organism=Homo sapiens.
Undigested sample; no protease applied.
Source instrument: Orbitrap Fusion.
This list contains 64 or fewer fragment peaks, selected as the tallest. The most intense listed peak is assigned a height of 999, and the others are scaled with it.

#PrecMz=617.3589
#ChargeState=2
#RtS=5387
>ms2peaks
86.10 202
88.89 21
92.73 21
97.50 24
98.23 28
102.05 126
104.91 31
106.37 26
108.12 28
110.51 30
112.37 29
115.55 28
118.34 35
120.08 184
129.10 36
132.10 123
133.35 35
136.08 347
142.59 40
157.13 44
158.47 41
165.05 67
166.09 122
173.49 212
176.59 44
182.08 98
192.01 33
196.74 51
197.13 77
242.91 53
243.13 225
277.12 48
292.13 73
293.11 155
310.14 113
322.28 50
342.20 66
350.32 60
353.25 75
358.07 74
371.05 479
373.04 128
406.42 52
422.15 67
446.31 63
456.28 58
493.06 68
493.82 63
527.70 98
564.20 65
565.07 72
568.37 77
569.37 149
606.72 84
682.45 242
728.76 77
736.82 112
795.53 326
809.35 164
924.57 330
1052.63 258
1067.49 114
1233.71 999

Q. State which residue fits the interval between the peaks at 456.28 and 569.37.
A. The separation is 113.09, consistent with leucine or isoleucine (L/I) at residue mass 113.08.

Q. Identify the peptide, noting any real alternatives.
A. KVLDILLEQY
Conf.: 0.99
Runners-up: none

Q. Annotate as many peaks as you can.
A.
86.10 imm(L/I)
102.05 imm(E)
136.08 imm(Y)
182.08 y1
292.13 y2-H2O
293.11 y2-NH3
310.14 y2
342.20 int LDI
422.15 y3-NH3
456.28 b4
569.37 b5
682.45 b6
795.53 b7
924.57 b8
1052.63 b9
1233.71 precursor

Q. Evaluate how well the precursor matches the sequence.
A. m/z (calc) = 617.3581; error = +1.3 ppm.

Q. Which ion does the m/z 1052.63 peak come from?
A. The ion at m/z 1052.63 is b9, corresponding to the first 9 residues (KVLDILLEQ), charge 1+.

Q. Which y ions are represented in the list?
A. y1 and y2.